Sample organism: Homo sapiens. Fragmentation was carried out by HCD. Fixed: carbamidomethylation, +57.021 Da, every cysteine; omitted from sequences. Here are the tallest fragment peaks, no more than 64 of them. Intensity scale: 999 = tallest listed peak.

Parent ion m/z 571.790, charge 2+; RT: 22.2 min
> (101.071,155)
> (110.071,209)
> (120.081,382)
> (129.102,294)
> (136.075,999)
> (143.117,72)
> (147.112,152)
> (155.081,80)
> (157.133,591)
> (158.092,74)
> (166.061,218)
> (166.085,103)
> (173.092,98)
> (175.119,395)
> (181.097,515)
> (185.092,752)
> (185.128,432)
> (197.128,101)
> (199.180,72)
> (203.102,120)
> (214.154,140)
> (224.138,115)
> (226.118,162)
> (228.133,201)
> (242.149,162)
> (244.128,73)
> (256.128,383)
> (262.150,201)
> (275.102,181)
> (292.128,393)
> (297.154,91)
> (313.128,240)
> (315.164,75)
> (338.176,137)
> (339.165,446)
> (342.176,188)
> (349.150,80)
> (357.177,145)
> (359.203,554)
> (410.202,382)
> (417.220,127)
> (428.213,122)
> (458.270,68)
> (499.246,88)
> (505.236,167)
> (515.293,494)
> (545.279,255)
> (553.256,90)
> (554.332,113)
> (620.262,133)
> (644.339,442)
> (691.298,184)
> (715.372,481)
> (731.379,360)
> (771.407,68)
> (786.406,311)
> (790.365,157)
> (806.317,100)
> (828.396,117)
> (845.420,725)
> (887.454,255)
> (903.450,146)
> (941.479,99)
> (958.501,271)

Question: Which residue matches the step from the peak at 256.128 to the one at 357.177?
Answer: Delta = 101.049; match: threonine (T) (residue mass 101.048).

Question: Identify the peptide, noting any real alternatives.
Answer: [Acetyl]-AAATAAEGVPSR
Estimated confidence: 0.99
Alternatives: n/a

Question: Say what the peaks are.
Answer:
175.119,y1
262.150,y2
359.203,y3
458.270,y4
515.293,y5
644.339,y6
715.372,y7
786.406,y8
887.454,y9
958.501,y10
185.092,b2
256.128,b3
357.177,b4
428.213,b5
499.246,b6
158.092,y1-NH3
342.176,y3-NH3
339.165,b4-H2O
410.202,b5-H2O
228.133,a3
155.081,int(AT-H2O)
173.092,int(AT)
197.128,int(VP)
226.118,int(AAT-H2O)
244.128,int(AAT)
315.164,int(AATA)

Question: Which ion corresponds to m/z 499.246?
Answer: The peak at m/z 499.246 is b6: the first 6 residues (AAATAA), charge 1+.

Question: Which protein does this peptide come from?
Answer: SH3KBP1-binding protein 1 (SHKBP1, Q8TBC3), residues 3 to 14.

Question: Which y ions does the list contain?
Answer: y1, y2, y3, y4, y5, y6, y7, y8, y9 and y10.